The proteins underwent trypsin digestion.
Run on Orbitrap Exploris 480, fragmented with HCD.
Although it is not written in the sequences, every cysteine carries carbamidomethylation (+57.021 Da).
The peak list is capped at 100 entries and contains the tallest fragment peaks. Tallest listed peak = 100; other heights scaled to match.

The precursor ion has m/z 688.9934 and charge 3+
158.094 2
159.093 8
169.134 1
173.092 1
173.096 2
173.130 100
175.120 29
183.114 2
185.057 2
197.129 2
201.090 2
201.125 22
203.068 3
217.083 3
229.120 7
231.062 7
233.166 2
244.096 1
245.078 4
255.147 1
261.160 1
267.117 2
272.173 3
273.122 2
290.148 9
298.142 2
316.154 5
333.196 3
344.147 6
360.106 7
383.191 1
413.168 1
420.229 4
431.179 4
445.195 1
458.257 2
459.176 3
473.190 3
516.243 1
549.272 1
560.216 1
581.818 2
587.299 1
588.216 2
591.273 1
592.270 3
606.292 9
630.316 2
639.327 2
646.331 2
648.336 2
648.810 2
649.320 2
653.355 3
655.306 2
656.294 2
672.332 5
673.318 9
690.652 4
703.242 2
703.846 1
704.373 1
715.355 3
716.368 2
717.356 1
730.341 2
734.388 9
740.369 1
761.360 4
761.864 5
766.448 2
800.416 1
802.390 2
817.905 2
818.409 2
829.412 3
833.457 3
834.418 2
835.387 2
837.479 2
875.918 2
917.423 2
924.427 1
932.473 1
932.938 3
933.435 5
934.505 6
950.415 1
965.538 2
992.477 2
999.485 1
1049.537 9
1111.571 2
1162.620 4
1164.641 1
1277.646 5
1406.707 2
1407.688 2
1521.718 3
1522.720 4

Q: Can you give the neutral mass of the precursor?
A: In daltons, 2063.958, from (m/z − 1.00728) × 3.

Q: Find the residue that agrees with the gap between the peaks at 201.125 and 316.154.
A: Gap of 115.029 observed, consistent with residue mass 115.027 for aspartate (D).

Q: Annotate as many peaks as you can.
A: y2 at 333.196 | y3 at 420.229 | y4 at 549.272 | y5 at 606.292 | y6 at 734.388 | y7 at 833.457 | y8 at 934.505 | y9 at 1049.537 | y10 at 1162.620 | y10++ at 581.818 | y11 at 1277.646 | y11++ at 639.327 | y12 at 1406.707 | y12++ at 703.846 | y13 at 1521.718 | y13++ at 761.360 | y14++ at 817.905 | y16++ at 932.938 | b2 at 201.125 | b3 at 316.154 | b4 at 431.179 | b13++ at 730.341 | y6-H2O at 716.368 | y6-NH3 at 717.356 | y11-H2O++ at 630.316 | y16-NH3++ at 924.427 | b2-H2O at 183.114 | b3-H2O at 298.142 | b4-H2O at 413.168 | a2 at 173.130 | DD-CO internal at 203.068 | DT internal at 217.083 | ID internal at 229.120 | DD internal at 231.062 | DE internal at 245.078 | IDD internal at 344.147 | DED internal at 360.106 | DLDT internal at 445.195 | DDID internal at 459.176 | DIDE internal at 473.190 | imm. W at 159.093 | y13++ 13C at 761.864 | y14++ 13C at 818.409 | y16++ 13C at 933.435 | y13 13C at 1522.720

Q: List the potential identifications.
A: SIDDIDEDLDTVKGESWK, 0.99

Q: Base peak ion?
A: That's a2 at m/z 173.130, in other words the first 2 residues (SI), charge 1+, minus CO.

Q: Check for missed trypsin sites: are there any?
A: Missed sites: 1, after K13.

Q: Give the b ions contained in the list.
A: b2, b3, b4 and b13.